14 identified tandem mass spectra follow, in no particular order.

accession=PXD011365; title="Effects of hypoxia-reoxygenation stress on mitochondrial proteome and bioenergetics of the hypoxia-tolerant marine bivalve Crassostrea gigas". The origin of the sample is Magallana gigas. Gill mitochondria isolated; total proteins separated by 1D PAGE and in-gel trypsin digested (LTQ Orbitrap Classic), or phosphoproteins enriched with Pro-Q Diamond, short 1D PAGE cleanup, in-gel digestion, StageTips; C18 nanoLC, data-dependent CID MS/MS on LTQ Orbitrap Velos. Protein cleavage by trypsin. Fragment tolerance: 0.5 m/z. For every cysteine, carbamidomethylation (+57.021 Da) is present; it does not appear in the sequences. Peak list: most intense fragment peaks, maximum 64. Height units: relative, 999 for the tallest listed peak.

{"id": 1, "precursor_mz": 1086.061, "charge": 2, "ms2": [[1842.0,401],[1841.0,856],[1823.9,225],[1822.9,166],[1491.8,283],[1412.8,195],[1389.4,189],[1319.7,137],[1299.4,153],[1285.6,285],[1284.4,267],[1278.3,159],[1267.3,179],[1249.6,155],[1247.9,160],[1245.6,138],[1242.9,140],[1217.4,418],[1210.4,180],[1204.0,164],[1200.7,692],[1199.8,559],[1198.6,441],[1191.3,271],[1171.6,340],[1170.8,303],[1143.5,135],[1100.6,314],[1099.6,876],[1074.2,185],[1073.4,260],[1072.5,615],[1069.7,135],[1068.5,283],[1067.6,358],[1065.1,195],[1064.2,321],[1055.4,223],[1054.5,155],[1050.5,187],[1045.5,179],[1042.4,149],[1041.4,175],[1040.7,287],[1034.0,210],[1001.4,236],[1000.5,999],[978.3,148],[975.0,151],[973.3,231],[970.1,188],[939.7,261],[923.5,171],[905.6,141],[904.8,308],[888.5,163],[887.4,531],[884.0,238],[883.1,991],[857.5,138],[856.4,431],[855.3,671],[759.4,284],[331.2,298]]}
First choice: ILDDSSNDLVVLQEEGIPSK
P(correct): 0.90
Theoretical neutral mass: 2170.1005 Da
Share of listed intensity explained: 41%
Identified fragments: 1000.5 y9 | 1099.6 y10 | 1841.0 b17 | 1072.5 b10 | 887.4 y8 | 1198.6 y11 | 1842.0 b17 13C | 1171.6 b11 | 1100.6 y10 13C | 331.2 y3 | 759.4 y7 | 1073.4 b10 13C | 1001.4 y9 13C | 973.3 y18++ or b9 | 1823.9 b17-NH3 | 1055.4 b10-NH3 | 1412.8 b13 | 1822.9 b17-H2O | 888.5 y8 13C | 1054.5 b10-H2O

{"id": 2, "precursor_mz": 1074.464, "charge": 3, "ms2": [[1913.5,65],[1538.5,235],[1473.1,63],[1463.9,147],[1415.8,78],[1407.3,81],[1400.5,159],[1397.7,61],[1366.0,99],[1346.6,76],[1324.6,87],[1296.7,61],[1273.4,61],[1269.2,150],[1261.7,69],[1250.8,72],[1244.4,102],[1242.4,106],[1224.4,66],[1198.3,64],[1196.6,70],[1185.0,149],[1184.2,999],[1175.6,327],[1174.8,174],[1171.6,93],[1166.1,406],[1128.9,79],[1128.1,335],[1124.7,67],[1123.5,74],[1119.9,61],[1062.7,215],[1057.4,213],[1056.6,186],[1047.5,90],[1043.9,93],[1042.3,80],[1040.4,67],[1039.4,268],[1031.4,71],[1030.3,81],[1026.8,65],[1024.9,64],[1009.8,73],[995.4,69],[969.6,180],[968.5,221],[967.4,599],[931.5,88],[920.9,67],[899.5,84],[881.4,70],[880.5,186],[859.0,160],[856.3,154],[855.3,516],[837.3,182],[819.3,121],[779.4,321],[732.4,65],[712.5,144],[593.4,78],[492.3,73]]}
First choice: ASSFYEGLPDDDVEAEEDEGVSTGETTLMK
P(correct): 0.90
Theoretical neutral mass: 3220.3765 Da
Share of listed intensity explained: 52%
Identified fragments: 1184.2 y22++ | 967.4 y9 | 855.3 b8 | 1128.1 b21++ | 779.4 y7 | 1039.4 a10 | 1538.5 b29++ | 968.5 y9 13C | 880.5 y8 | 837.3 b8-H2O | 856.3 b8 13C | 1269.2 y24++ | 1463.9 b28-H2O++ | 1366.0 b26++ | 1171.6 b22++ | 1324.6 y25-H2O++ | 1407.3 b27-H2O++ | 593.4 y5 | 1123.5 y11 | 492.3 y4 | 1250.8 b24++ | 881.4 y8 13C

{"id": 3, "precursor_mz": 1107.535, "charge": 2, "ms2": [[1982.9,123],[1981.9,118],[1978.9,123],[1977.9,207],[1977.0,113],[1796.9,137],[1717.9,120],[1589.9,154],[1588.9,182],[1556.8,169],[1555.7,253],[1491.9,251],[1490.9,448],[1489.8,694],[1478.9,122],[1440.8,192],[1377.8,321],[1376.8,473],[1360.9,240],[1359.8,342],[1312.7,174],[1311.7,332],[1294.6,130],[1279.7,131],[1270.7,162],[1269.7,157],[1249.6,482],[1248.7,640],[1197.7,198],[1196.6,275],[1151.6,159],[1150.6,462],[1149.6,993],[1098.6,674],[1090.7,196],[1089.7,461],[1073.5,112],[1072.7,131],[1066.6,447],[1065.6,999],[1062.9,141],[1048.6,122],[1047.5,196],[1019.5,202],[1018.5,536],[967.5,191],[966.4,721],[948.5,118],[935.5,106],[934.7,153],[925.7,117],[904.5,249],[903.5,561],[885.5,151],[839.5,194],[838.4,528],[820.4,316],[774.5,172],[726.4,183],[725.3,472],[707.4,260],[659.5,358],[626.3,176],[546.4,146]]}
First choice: HTEEEVLQVMDEDLQALSK
P(correct): 0.99
Theoretical neutral mass: 2213.0522 Da
Share of listed intensity explained: 79%
Identified fragments: 1065.6 b9 | 1149.6 y10 | 966.4 b8 | 1489.8 y13 | 1098.6 p-H2O++ | 1248.7 y11 | 903.5 y8 | 1018.5 y9 | 838.4 b7 | 1249.6 y11 13C | 1376.8 y12 | 725.3 b6 | 1150.6 y10 13C | 1490.9 y13 13C | 1066.6 b9 13C | 659.5 y6 | 1311.7 b11 | 1377.8 y12 13C | 820.4 b7-H2O | 1196.6 b10 | 707.4 b6-H2O | 1555.7 b13 | 904.5 y8 13C | 1019.5 y9 13C | 1197.7 b10 13C | 1047.5 b9-H2O | 839.5 b7 13C | 1440.8 b12 | 967.5 b8 13C | 726.4 b6 13C | 1588.9 y14 | 626.3 b5 | 1312.7 b11 13C | 774.5 y7 | 1556.8 b13 13C | 1589.9 y14 13C | 885.5 y8-H2O | 546.4 y5 | 1796.9 b15 | 1294.6 b11-NH3 | 1717.9 y15 | 948.5 b8-H2O

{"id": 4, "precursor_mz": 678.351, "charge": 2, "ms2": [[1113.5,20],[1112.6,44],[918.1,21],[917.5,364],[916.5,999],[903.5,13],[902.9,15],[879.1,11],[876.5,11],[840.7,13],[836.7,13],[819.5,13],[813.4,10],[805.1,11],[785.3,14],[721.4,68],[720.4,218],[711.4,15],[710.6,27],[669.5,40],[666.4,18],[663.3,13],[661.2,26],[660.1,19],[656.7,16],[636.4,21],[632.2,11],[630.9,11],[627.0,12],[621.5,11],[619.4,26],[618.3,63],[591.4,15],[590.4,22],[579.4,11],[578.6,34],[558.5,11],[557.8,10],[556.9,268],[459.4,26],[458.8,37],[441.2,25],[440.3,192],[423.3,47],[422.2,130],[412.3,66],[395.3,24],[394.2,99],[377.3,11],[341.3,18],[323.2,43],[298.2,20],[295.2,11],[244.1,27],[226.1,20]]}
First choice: ENPVPVPSVFDR
P(correct): 0.90
Theoretical neutral mass: 1354.6881 Da
Share of listed intensity explained: 78%
Identified fragments: 916.5 y8 | 917.5 y8 13C | 556.9 y10++ | 720.4 y6 | 440.3 b4 | 422.2 b4-H2O | 721.4 y6 13C | 412.3 a4 | 618.3 b6-H2O | 1112.6 y10 | 323.2 b3-H2O | 669.5 p-H2O++ | 458.8 y8++ | 244.1 b2 | 441.2 b4 13C | 636.4 b6 | 1113.5 y10 13C

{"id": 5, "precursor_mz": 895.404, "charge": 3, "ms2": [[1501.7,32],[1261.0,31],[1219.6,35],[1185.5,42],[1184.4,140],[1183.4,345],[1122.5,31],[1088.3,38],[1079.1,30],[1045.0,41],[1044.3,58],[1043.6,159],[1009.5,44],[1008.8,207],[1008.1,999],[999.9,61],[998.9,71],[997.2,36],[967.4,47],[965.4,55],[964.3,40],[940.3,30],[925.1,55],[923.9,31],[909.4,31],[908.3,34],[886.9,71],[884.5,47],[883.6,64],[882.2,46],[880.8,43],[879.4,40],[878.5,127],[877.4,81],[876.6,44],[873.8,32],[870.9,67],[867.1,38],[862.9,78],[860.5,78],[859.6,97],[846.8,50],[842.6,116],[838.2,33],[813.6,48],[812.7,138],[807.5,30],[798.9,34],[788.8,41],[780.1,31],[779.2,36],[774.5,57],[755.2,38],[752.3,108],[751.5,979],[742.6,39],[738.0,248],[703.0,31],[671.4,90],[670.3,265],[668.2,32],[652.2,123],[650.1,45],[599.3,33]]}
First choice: TEPEAAAPAESEPPVATQEESAESEK
P(correct): 0.90
Theoretical neutral mass: 2683.1984 Da
Share of listed intensity explained: 58%
Identified fragments: 1008.1 y19++ | 751.5 y14++ | 1183.4 b12 | 670.3 b7 | 1008.8 b20-H2O++ | 1043.6 y20++ | 1184.4 b12 13C | 652.2 b7-H2O | 859.6 y16++ | 671.4 b7 13C | 967.4 b10 | 779.2 y7 | 908.3 y8 | 599.3 b6 | 1501.7 y14 | 923.9 y17++ | 703.0 y13++ | 1079.1 y21++

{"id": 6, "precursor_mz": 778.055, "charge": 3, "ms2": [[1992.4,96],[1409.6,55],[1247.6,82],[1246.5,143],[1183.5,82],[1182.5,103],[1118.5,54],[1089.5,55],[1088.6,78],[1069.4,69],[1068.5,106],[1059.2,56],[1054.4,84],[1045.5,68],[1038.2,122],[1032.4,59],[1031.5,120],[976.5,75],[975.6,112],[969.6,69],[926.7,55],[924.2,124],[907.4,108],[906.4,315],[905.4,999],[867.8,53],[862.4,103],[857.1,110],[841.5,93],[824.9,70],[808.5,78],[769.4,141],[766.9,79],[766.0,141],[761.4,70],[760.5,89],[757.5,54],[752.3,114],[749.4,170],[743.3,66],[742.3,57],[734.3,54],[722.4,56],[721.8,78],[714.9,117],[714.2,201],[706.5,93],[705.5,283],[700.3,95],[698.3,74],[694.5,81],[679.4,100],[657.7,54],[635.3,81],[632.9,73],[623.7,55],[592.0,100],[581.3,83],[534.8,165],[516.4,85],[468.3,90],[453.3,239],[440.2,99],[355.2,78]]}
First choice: EQDIIVHTLSQYPEMNSSIK
P(correct): 0.99
Theoretical neutral mass: 2331.1417 Da
Share of listed intensity explained: 54%
Identified fragments: 905.4 y8 | 906.4 y8 13C | 705.5 b12-H2O++ | 453.3 y8++ | 714.2 b12++ | 749.4 y13++ | 534.8 y9++ | 1246.5 b11-H2O | 924.2 y16++ | 1038.2 y18++ | 1031.5 b9-H2O | 1068.5 y9 | 679.4 y6 | 468.3 b4-H2O | 581.3 b5-H2O | 1247.6 b11-H2O 13C | 808.5 y7 | 355.2 b3-H2O | 698.3 b6 | 632.9 b11++ | 1069.4 y9 13C | 1409.6 b12-H2O | 1118.5 b10-H2O | 867.8 y15++

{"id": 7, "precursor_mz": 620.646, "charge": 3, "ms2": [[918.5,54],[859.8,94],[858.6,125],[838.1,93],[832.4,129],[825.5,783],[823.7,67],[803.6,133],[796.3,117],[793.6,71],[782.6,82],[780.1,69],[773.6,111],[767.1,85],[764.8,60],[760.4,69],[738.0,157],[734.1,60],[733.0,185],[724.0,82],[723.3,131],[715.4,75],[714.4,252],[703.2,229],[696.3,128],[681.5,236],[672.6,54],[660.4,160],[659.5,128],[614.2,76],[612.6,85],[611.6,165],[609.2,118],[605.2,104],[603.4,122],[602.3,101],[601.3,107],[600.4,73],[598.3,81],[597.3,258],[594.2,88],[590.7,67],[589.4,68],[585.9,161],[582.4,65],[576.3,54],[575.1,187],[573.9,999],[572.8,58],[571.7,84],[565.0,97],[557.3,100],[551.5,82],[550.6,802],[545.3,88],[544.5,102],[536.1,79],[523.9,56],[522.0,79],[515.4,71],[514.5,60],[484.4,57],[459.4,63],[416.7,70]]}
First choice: GEDITVVGSGIEQGELEK
P(correct): 0.99
Theoretical neutral mass: 1858.9160 Da
Share of listed intensity explained: 27%
Identified fragments: 573.9 y11++ | 597.3 b6-H2O | 714.4 b7 | 703.2 y6 | 723.3 y14++ | 832.4 y7 | 696.3 b7-H2O | 557.3 y5-H2O | 598.3 b6-H2O 13C | 715.4 b7 13C | 780.1 y15++

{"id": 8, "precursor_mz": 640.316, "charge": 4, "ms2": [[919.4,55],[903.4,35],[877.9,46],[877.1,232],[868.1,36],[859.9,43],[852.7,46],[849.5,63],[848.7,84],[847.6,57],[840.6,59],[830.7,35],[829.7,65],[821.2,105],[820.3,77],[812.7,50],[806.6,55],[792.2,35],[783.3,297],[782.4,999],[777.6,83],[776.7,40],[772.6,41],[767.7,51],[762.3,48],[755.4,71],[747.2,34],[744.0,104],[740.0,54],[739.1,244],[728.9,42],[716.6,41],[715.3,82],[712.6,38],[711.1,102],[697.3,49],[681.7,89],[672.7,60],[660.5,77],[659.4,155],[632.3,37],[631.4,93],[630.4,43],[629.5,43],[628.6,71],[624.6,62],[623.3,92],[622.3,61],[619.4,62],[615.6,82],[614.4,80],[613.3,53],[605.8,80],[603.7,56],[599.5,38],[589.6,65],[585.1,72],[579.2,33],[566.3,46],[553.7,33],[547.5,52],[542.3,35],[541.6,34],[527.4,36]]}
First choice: VISNEGDFGYDALKNEFGNLVEK
P(correct): 0.99
Theoretical neutral mass: 2557.2336 Da
Share of listed intensity explained: 21%
Identified fragments: 739.1 y13++ | 877.1 b16++ | 659.4 y6 | 681.7 y12++ | 848.7 y15++ | 615.6 y16+++ | 715.3 b7 | 660.5 y6 13C | 919.4 b9

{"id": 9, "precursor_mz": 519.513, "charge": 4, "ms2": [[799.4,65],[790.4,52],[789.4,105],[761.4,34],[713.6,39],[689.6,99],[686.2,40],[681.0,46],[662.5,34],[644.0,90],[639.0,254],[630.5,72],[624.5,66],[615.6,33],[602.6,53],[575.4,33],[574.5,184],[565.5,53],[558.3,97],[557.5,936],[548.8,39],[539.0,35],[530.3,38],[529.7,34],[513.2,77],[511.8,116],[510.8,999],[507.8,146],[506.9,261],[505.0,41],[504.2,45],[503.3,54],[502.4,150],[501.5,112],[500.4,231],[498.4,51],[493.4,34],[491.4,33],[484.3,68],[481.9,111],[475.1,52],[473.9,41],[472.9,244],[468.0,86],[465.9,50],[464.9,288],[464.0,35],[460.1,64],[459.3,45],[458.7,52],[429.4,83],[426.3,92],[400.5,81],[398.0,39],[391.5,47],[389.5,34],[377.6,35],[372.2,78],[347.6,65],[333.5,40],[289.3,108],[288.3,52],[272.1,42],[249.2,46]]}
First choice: KLVDNQTYNAAYPLHDGR
P(correct): 0.99
Theoretical neutral mass: 2074.0232 Da
Share of listed intensity explained: 36%
Identified fragments: 557.5 y10++ | 464.9 y8++ | 639.0 y11++ | 500.4 y9++ | 574.5 b10++ | 481.9 b8++ | 689.6 y12++ | 426.3 y11+++ | 429.4 y7++ | 400.5 b7++ | 484.3 y4 | 799.4 b7

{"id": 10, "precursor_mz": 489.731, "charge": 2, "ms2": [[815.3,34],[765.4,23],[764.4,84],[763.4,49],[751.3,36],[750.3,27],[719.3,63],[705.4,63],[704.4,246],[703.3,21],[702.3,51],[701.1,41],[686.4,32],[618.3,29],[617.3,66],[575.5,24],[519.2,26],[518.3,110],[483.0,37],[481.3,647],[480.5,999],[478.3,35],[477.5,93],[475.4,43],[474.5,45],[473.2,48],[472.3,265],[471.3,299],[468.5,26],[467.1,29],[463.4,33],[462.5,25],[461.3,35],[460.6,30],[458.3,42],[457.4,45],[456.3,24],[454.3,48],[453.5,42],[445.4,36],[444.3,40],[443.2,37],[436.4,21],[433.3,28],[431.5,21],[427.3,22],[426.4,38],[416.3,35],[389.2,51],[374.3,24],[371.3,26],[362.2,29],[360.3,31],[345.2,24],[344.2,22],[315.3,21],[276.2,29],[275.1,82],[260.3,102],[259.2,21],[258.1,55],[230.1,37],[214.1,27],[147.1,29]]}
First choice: CNSVEEIK
P(correct): 0.99
Theoretical neutral mass: 977.4488 Da
Share of listed intensity explained: 45%
Identified fragments: 480.5 p-H2O++ | 704.4 y6 | 518.3 y4 | 260.3 y2 | 275.1 b2 | 617.3 y5 | 705.4 y6 13C | 719.3 b6 | 258.1 b2-NH3 | 702.3 b6-NH3 | 389.2 y3 | 443.2 b4-H2O | 461.3 b4 | 815.3 b7-NH3 | 686.4 y6-H2O | 147.1 y1 | 362.2 b3 | 618.3 y5 13C | 519.2 y4 13C | 345.2 b3-NH3 | 703.3 b6-NH3 13C

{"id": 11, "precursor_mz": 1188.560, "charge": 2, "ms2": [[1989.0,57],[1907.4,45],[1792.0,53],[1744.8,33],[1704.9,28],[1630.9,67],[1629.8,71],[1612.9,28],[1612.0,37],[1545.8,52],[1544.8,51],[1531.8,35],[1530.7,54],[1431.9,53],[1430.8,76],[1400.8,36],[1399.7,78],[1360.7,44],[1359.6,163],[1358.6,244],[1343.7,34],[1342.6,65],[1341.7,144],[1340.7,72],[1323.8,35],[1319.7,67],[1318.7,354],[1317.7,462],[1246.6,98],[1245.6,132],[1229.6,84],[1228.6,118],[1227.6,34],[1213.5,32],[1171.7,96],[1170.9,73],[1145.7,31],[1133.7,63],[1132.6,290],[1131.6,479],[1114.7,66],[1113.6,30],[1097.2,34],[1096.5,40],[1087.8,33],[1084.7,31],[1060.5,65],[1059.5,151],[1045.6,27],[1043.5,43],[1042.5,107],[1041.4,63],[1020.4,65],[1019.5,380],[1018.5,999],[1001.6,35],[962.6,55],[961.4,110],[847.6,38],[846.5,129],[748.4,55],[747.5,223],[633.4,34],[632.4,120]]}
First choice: ALGLDDSCNLWIGDVDTNEIR
P(correct): 0.99
Theoretical neutral mass: 2375.1063 Da
Share of listed intensity explained: 86%
Identified fragments: 1018.5 y9 | 1131.6 y10 | 1317.7 y11 | 1019.5 y9 13C | 1318.7 y11 13C | 1132.6 y10 13C | 1358.6 b12 | 747.5 y6 | 1359.6 b12 13C | 1059.5 b10 | 1341.7 b12-NH3 | 1245.6 b11 | 846.5 y7 | 632.4 y5 | 1228.6 b11-NH3 | 961.4 y8 | 1042.5 b10-NH3 | 1246.6 b11 13C | 1229.6 b11-NH3 13C | 1430.8 y12 | 1340.7 b12-H2O | 1629.8 b15 | 1630.9 b15 13C | 1060.5 b10 13C | 1342.6 b12-NH3 13C | 1041.4 b10-H2O | 748.4 y6 13C | 962.6 y8 13C | 1530.7 b14 | 1431.9 y12 13C | 1792.0 y15 | 1545.8 y13 13C | 1544.8 y13 | 1043.5 b10-NH3 13C | 1096.5 y19++ | 847.6 y7 13C | 1001.6 y9-NH3 | 1531.8 b14 13C | 633.4 y5 13C | 1227.6 b11-H2O | 1744.8 b16 | 1113.6 y10-H2O | 1704.9 y14

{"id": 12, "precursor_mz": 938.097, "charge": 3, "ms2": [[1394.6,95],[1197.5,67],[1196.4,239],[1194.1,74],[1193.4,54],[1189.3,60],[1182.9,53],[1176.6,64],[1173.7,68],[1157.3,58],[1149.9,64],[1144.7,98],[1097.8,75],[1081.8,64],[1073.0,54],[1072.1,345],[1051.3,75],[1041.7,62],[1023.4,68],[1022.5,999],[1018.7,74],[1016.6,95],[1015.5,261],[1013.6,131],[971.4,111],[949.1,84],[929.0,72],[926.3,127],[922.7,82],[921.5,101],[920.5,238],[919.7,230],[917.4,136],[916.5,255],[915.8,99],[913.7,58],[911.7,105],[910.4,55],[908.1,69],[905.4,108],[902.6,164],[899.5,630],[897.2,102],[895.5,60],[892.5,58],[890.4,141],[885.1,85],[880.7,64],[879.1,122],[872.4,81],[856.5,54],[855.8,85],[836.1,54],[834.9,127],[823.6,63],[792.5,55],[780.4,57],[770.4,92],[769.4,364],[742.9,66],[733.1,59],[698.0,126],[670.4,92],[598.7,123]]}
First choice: IDPTSGVVFVENCPTPGAGSCIDYEK
P(correct): 0.90
Theoretical neutral mass: 2811.2731 Da
Share of listed intensity explained: 55%
Identified fragments: 1022.5 y18++ | 899.5 y16++ | 769.4 b8 | 1072.1 y19++ | 1015.5 b10 | 916.5 b9 | 1196.4 y11 | 890.4 y16-H2O++ | 917.4 b9 13C | 834.9 y15++ | 698.0 y13++ | 598.7 y11++ | 971.4 y8 | 1016.6 b10 13C | 1394.6 y13 | 770.4 b8 13C | 670.4 b7 | 949.1 y17++ | 1197.5 y11 13C | 1149.9 y21++ | 1193.4 y22++

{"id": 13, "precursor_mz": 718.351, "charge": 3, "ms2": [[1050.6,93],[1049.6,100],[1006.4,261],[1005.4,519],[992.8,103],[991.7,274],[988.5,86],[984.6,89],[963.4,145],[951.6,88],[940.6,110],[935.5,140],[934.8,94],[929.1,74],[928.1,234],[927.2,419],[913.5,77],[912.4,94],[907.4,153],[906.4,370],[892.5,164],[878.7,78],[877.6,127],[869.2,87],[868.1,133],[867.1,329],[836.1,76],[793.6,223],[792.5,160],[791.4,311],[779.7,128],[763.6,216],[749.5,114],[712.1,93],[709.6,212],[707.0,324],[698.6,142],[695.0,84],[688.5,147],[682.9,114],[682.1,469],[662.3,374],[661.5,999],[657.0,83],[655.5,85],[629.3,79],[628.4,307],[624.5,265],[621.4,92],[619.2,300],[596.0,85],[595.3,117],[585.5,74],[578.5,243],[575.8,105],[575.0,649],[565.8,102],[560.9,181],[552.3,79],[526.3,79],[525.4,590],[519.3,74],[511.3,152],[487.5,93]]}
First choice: ANVDHLFDHVVDYPQEVR
P(correct): 0.99
Theoretical neutral mass: 2152.0338 Da
Share of listed intensity explained: 44%
Identified fragments: 575.0 b10++ | 525.4 b9++ | 1005.4 y8 | 682.1 b12++ | 906.4 y7 | 867.1 b15-H2O++ | 791.4 y6 | 628.4 y5 | 624.5 b11++ | 1006.4 y8 13C | 763.6 b13++ | 792.5 y6 13C | 907.4 y7 13C | 877.6 y14++ | 940.6 b16++ | 1049.6 b9 | 912.4 b8 | 621.4 y10++ | 984.6 y16++ | 988.5 y8-NH3 | 629.3 y5 13C | 585.5 y14+++ | 519.3 b5-H2O

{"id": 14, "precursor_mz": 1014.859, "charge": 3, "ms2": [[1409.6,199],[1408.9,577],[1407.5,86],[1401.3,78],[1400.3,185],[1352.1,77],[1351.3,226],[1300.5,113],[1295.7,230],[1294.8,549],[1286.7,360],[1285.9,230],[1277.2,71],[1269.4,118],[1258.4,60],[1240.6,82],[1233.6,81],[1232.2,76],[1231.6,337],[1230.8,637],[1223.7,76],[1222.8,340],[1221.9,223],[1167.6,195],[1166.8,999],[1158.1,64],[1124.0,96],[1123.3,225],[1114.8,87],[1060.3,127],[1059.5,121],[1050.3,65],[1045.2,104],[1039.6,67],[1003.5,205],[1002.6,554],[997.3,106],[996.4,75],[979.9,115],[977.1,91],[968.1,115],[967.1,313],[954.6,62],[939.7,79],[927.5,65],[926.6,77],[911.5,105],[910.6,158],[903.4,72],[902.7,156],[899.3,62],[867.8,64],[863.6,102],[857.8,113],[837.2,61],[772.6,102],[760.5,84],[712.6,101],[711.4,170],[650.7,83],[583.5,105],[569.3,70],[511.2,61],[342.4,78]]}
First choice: LLDLQQSQLAEMESGVNYLAQTVNIHK
P(correct): 0.99
Theoretical neutral mass: 3041.5492 Da
Share of listed intensity explained: 51%
Identified fragments: 1166.8 y21++ or b21++ | 1230.8 y22++ | 1408.9 y25++ | 1002.6 y18++ | 1294.8 y23++ | 967.1 y17++ | 1351.3 y24++ | 1123.3 y20++ | 711.4 y6 or b6 | 910.6 y8 | 902.7 y16++ | 1059.5 y19++ | 1300.5 y11 | 911.5 y8 13C | 583.5 b5 | 772.6 y14++ | 939.7 y25+++ | 342.4 b3 | 926.6 b8 | 1039.6 b9 | 837.2 y15++ | 511.2 y4